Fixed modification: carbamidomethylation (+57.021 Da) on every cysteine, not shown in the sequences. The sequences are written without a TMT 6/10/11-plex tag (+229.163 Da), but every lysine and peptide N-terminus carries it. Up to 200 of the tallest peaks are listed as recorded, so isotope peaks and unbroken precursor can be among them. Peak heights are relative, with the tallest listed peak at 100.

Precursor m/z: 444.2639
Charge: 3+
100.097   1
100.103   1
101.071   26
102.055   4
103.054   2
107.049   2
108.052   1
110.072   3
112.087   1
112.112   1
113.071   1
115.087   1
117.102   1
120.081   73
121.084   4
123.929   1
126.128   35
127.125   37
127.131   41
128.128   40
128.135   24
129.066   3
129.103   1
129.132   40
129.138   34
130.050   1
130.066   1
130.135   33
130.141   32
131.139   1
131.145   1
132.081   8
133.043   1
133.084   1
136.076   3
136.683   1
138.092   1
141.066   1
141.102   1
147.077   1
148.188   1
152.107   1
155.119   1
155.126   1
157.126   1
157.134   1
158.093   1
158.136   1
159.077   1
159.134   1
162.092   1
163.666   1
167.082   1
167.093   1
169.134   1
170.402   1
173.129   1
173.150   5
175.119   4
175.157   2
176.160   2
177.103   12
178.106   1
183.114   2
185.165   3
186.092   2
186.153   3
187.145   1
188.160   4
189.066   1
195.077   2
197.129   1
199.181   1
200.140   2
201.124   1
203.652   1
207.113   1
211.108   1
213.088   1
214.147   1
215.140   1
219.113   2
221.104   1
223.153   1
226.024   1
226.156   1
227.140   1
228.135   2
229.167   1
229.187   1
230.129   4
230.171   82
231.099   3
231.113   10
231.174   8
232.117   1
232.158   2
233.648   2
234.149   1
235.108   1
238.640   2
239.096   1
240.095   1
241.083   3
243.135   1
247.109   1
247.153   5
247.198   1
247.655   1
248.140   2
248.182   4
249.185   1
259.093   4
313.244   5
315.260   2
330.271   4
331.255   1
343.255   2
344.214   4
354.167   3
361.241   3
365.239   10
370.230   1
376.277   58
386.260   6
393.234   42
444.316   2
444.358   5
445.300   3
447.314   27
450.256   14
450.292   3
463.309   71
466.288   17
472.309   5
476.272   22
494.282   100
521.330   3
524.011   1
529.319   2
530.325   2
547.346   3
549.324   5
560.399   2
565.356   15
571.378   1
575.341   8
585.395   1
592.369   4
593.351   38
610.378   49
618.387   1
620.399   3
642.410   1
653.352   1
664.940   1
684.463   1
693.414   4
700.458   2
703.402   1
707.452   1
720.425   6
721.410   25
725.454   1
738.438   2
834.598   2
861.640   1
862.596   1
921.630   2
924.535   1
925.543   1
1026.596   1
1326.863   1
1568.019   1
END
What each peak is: y1 +K at 376.277 | y2 +S at 463.309 | y2++ at 232.158 | y3 +F at 610.378 | y4 +Q at 738.438 | b1 +Y at 393.234 | b2 +T at 494.282 | b3 +V at 593.351 | b4 +Q at 721.410 | y2-H2O at 445.300 | y2-H2O++ at 223.153 | y3-H2O at 592.369 | y4-H2O at 720.425 | b2-H2O at 476.272 | b3-H2O at 575.341 | b4-H2O at 703.402 | a1 at 365.239 | a2 at 466.288 | a3 at 565.356 | a4 at 693.414 | int(TV-CO) at 173.129 | int(TV-H2O) at 183.114 | int(VQ-CO) at 200.140 | int(TV) at 201.124 | int(FS-CO) at 207.113 | int(VQ) at 228.135 | int(FS) at 235.108 | Imm-Q at 101.071 | Imm-F at 120.081 | Imm-Y at 136.076 | cleaved tag at 230.171 | reporter at 126.128 | reporter at 127.125 | reporter at 127.131 | reporter at 128.128 | reporter at 128.135 | reporter at 129.132 | reporter at 129.138 | reporter at 130.135 | reporter at 130.141 | reporter at 131.139 | reporter at 131.145 | Imm-F isotope at 121.084 | cleaved tag isotope at 231.174
Top candidate: YTVQFSK
Assignment confidence: firm, 99%
Molecular formula: C57[13C]8H101N11[15N]2O16
Error: +0.0 ppm
Explained intensity: 79%
Bonds covered: 6 of 6
Protein: Cell division cycle and apoptosis regulator protein 1 (CCAR1, Q8IX12)
Location: 362-368
Species: Homo sapiens
Precursor neutral mass: 1329.770 Da
Residues the ladder does not order: none

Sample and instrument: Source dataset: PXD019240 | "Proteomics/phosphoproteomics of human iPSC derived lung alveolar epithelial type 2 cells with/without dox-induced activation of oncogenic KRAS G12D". The sample was sourced from Homo sapiens. The sample: strain: iPSC line with NKX2-1 GFP and SFTPC tdTomato reporters; material: iPSC-derived alveolar epithelial type 2 cells; genotype: doxycycline-inducible KRAS G12D in AAVS1; extract: whole proteome; tmt mix: doxycycline vs vehicle. Digestion of the proteins employed trypsin. Spectra from Q Exactive HF-X. Multiply charged fragments may be listed at their singly charged m/z, since the data were charge-deconvoluted.